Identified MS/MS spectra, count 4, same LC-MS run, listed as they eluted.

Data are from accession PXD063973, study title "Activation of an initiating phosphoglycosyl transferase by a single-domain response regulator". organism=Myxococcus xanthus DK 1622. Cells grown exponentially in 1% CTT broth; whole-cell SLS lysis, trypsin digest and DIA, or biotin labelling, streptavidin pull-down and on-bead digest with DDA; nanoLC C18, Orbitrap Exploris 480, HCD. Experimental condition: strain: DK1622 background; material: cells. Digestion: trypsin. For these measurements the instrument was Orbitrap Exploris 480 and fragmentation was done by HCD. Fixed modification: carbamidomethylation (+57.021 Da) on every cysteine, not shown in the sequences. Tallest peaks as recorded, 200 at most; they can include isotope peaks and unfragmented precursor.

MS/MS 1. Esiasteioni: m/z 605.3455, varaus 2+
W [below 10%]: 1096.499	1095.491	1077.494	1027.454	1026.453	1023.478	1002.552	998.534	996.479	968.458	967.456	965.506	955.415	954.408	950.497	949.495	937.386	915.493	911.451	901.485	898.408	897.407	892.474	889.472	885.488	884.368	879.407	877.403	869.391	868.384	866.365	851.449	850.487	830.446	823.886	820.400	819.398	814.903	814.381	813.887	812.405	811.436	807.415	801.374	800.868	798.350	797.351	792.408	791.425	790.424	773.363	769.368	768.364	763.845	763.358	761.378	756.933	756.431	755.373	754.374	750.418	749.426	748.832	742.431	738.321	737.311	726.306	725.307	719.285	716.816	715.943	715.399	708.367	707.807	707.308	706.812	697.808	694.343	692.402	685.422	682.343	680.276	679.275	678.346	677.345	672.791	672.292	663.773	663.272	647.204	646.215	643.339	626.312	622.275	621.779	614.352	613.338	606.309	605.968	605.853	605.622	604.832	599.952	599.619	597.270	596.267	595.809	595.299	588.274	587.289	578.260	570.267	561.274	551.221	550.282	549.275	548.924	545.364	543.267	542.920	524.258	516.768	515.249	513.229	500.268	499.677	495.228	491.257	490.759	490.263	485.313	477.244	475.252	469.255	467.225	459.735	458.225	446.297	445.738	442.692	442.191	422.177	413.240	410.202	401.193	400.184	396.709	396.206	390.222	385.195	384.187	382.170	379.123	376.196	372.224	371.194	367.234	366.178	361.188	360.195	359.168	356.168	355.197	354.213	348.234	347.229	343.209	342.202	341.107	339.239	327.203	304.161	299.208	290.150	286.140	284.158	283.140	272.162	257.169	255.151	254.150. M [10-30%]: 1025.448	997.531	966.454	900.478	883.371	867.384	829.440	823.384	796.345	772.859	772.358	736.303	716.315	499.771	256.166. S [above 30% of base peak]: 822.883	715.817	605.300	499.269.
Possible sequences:
1. LVPANTELQPK (confidence 0.99)
Chemical formula: C54H92N14O17
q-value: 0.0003
Protein match: Uncharacterized protein (MXAN_2499, Q1D9F5)
Assignments: {"372.224": "y3", "485.313": "y4", "614.352": "y5", "715.399": "y6", "829.440": "y7", "900.478": "y8", "997.531": "y9", "499.269": "y9^2", "354.213": "y3-18", "355.197": "y3-17", "811.436": "y7-18", "490.263": "y9-18^2", "490.759": "y9-17^2", "949.495": "b9-17", "283.140": "int PAN", "371.194": "int ELQ", "384.187": "int PANT", "458.225": "int NTEL", "513.229": "int PANTE", "626.312": "int PANTEL", "491.257": "y9-17^2 isotope", "499.771": "y9^2 isotope", "500.268": "y9^2 2nd isotope", "830.446": "y7 isotope", "901.485": "y8 isotope", "950.497": "b9-17 isotope", "998.534": "y9 isotope"}

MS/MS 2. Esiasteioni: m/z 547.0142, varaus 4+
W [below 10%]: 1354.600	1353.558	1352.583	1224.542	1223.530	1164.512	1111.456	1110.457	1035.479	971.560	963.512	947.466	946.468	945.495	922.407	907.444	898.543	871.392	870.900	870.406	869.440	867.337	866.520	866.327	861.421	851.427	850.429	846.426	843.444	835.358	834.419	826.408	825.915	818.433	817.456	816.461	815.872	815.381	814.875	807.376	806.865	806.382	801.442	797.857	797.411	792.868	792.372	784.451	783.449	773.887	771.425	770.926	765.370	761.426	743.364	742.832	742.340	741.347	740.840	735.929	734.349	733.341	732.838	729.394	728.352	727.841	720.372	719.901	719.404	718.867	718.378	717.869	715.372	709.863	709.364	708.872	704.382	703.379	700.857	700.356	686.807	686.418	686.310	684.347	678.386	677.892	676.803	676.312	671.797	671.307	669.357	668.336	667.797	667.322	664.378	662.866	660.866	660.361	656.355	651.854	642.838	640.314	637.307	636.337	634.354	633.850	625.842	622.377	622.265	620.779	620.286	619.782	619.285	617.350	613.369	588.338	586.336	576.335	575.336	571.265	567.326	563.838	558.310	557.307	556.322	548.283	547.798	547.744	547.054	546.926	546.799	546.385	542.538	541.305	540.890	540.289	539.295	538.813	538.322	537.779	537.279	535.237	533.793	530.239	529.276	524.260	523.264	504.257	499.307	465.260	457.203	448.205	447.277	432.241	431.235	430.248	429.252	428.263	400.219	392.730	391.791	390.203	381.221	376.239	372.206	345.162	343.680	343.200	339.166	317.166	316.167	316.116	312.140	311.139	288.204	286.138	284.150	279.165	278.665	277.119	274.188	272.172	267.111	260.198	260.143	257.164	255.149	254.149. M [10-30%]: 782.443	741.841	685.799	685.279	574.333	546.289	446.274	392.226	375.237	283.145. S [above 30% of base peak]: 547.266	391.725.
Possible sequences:
1. MKGMSSEDARFELEQATVR (confidence 0.99)
Chemical formula: C90H149N27O32S2
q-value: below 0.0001
Protein match: ATP synthase epsilon chain (atpC, Q1CX38)
Assignments: {"274.188": "y2", "375.237": "y3", "446.274": "y4", "574.333": "y5", "703.379": "y6", "816.461": "y7", "945.495": "y8", "660.361": "y11^2", "717.869": "y12^2", "825.915": "y14^2", "260.143": "b2", "317.166": "b3", "448.205": "b4", "535.237": "b5", "622.265": "b6", "620.779": "b11^2", "457.203": "b12^3", "741.841": "b13^2", "257.164": "y2-17", "428.263": "y4-18", "429.252": "y4-17", "556.322": "y5-18", "557.307": "y5-17", "278.665": "y5-18^2", "343.680": "y6-17^2", "400.219": "y7-17^2", "651.854": "y11-17^2", "708.872": "y12-18^2", "709.364": "y12-17^2", "773.887": "y13-17^2", "1223.530": "b11-17", "732.838": "b13-18^2", "797.857": "b14-17^2", "316.116": "int EDA", "390.203": "int FEL", "504.257": "int ARFE", "279.165": "y5-18^2 isotope", "376.239": "y3 isotope", "447.277": "y4 isotope", "558.310": "y5-17 isotope", "575.336": "y5 isotope", "576.335": "y5 2nd isotope", "660.866": "y11^2 isotope", "704.382": "y6 isotope", "709.863": "y12-17^2 isotope", "733.341": "b13-18^2 isotope", "742.340": "b13^2 isotope", "1224.542": "b11-17 isotope"}

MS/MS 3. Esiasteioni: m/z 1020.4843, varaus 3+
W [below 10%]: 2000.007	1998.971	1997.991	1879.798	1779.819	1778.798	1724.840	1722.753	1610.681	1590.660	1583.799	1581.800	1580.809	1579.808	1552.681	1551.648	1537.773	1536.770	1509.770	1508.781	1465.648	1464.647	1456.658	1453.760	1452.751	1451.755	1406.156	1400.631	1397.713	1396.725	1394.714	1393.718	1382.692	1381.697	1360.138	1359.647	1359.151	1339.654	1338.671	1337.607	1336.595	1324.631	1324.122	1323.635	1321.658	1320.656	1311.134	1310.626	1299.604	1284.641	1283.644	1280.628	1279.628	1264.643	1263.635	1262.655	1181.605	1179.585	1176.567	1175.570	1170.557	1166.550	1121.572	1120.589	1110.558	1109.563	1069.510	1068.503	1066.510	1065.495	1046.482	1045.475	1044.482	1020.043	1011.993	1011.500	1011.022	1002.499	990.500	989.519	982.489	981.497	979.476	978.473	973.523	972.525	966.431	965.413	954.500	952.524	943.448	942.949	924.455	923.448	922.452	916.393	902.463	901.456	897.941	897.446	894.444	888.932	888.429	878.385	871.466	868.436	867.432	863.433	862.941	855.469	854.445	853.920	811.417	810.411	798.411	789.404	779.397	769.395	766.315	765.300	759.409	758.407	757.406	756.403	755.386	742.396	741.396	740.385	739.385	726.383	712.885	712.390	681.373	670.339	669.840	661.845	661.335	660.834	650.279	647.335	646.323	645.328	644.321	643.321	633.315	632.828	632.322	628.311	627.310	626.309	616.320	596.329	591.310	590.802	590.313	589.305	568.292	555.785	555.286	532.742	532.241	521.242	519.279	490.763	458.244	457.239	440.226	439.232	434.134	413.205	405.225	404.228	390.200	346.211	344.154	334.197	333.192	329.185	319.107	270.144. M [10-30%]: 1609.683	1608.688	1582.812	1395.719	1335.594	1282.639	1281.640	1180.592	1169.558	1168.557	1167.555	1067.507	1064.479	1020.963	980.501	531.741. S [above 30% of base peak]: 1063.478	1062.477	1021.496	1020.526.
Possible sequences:
1. AHPVYLEGLEATGIGSECIPSLDEMNEK (confidence 0.99)
Chemical formula: C131H207N33O47S2
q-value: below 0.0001
Protein match: Aromatic amino acid hydroxylase, biopterin-dependent (MXAN_5127, Q1D242)
Assignments: {"390.200": "y3", "521.242": "y4", "650.279": "y5", "765.300": "y6", "878.385": "y7", "965.413": "y8", "1062.477": "y9", "531.741": "y9^2", "1175.570": "y10", "1335.594": "y11", "1464.647": "y12", "1551.648": "y13", "1608.688": "y14", "1778.798": "y16", "405.225": "b4", "568.292": "b5", "681.373": "b6", "810.411": "b7", "867.432": "b8", "980.501": "b9", "490.763": "b9^2", "1109.563": "b10", "555.286": "b10^2", "1180.592": "b11", "590.802": "b11^2", "1281.640": "b12", "1338.671": "b13", "669.840": "b13^2", "1451.755": "b14", "726.383": "b14^2", "1508.781": "b15", "798.411": "b16^2", "1724.840": "b17", "862.941": "b17^2", "942.949": "b18^2", "1997.991": "b19", "1044.482": "y9-18", "1590.660": "y14-18", "1263.635": "b12-18", "632.322": "b12-18^2", "1320.656": "b13-18", "660.834": "b13-18^2", "789.404": "b16-18^2", "853.920": "b17-18^2", "990.500": "b19-18^2", "952.524": "a9", "329.185": "int TGIG", "413.205": "int PSLD", "434.134": "int GSEC", "532.241": "y9^2 isotope", "532.742": "y9^2 2nd isotope", "555.785": "b10^2 isotope", "632.828": "b12-18^2 isotope", "661.335": "b13-18^2 isotope", "670.339": "b13^2 isotope", "811.417": "b7 isotope", "868.436": "b8 isotope", "943.448": "b18^2 isotope", "981.497": "b9 isotope", "1063.478": "y9 isotope", "1064.479": "y9 2nd isotope", "1110.558": "b10 isotope", "1176.567": "y10 isotope", "1181.605": "b11 isotope", "1264.643": "b12-18 isotope", "1282.639": "b12 isotope", "1283.644": "b12 2nd isotope", "1284.641": "b12 3rd isotope", "1321.658": "b13-18 isotope", "1336.595": "y11 isotope", "1337.607": "y11 2nd isotope", "1452.751": "b14 isotope", "1453.760": "b14 2nd isotope", "1465.648": "y12 isotope", "1609.683": "y14 isotope", "1610.681": "y14 2nd isotope"}

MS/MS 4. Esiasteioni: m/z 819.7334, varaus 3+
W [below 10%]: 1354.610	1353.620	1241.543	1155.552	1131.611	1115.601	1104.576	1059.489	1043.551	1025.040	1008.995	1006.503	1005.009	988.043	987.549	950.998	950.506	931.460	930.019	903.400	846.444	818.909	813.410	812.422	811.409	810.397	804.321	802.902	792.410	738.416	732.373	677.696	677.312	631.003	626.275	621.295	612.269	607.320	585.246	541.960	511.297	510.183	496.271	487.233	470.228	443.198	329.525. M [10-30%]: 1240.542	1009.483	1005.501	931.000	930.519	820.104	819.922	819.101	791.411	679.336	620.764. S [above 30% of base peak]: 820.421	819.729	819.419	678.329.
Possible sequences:
1. QPGEDVALEDDALVDVLGFANNR (confidence 0.90)
Chemical formula: C105H165N29O39
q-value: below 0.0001
Protein match: FKBP-type peptidyl-prolyl isomerase, trigger factor family (MXAN_1178, Q1DD35)
Assignments: {"678.329": "y6", "791.411": "y7", "1005.501": "y9", "1104.576": "y10", "626.275": "b6", "810.397": "b8", "1240.542": "b12", "1353.620": "b13", "510.183": "b5-17", "819.729": "prec^3", "679.336": "y6 isotope", "792.410": "y7 isotope", "1006.503": "y9 isotope", "1241.543": "b12 isotope"}